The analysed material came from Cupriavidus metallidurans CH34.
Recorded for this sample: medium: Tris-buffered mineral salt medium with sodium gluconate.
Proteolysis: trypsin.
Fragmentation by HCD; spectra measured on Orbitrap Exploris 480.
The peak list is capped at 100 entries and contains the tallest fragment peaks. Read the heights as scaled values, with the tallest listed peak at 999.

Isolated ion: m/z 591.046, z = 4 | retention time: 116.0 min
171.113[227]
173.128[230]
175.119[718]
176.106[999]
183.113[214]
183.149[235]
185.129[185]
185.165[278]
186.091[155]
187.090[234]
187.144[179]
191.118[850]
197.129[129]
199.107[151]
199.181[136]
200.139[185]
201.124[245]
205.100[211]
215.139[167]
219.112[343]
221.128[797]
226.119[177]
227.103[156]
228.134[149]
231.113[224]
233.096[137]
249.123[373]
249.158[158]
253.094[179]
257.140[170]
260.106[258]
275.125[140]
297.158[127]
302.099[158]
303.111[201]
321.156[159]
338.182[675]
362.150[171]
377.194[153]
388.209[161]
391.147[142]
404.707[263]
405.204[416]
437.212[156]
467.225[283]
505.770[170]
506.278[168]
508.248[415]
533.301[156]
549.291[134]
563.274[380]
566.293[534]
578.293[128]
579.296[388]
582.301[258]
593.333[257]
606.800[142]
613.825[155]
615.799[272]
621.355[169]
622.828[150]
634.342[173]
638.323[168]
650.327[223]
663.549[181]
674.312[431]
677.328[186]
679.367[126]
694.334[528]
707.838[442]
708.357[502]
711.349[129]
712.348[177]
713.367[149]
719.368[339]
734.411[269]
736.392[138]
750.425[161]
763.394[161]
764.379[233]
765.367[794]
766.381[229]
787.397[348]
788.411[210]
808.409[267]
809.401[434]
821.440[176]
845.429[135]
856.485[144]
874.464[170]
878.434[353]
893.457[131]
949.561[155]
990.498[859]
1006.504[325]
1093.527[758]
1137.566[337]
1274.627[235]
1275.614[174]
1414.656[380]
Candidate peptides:
- FTMMQVVLHHFPQAQVEYR	99%
Calculated mass: 2360.1558 Da; Explained intensity: 22%; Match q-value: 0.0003; Protein: Nicotinate phosphoribosyltransferase (pncB, Q1LKK0); Residues: 21-39; Observed mass: 2360.155 Da; Residues the ladder does not order: F1-T2, M3-H9, Q13-Q15
Labelled peaks:
175.119,y(1)
338.182,y(2)
467.225,y(3)
566.293,y(4)
893.457,y(7)
990.498,y(8)
1137.566,y(9)
1274.627,y(10)
249.123,b(2)
321.156,y(2)-NH3
677.328,y(5)-NH3
231.113,b(2)-H2O
362.150,b(3)-H2O
221.128,a(2)
297.158,int PQA
388.209,int LHH
391.147,int MMQ